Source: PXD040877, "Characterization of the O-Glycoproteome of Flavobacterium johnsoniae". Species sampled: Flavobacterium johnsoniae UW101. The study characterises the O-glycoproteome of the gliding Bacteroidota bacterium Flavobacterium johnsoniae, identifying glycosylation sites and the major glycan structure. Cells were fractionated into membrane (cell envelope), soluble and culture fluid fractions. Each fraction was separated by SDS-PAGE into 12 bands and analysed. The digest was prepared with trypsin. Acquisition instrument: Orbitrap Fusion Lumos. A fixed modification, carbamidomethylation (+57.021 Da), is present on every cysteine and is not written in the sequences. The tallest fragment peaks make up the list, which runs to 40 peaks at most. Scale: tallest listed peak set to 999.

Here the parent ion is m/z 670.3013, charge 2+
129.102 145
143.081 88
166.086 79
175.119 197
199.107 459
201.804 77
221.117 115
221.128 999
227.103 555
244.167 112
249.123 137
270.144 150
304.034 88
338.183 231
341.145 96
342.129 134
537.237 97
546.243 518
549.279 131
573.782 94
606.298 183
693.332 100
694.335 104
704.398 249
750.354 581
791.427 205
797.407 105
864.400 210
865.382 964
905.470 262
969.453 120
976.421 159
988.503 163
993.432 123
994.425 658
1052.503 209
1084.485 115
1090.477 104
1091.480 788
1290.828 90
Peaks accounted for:
mz,ion
175.119,y1+ +R
338.183,y2+ +Y
549.279,y4+ +PN
606.298,y5+ +G
693.332,y6+ +S
750.354,y7+ +G
865.382,y8+ +N[Deamidated]
994.425,y9+ +E
1091.480,y10+ +P
546.243,y10++
249.123,b2+ +TF
976.421,y9-H2O+
537.237,y10-H2O++
221.128,a2+
199.107,internal-PE-CO
227.103,internal-PE
342.129,internal-PEN[Deamidated]
Suggested sequence: TFPEN[Deamidated]GSGPNYR
Match confidence: 0.98
Modifications: deamidation on N5; Elemental formula: C58H82N16O21; Calculated monoisotopic mass: 1338.5840 Da; Mass error: +3.0 ppm; Intensity explained: 69%; Backbone bonds with an ion: 9 of 11; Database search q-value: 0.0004; Protein: VWFA domain-containing protein (Fjoh_2058, A5FI82); Location: 1490-1501; Observed mass: 1338.588 Da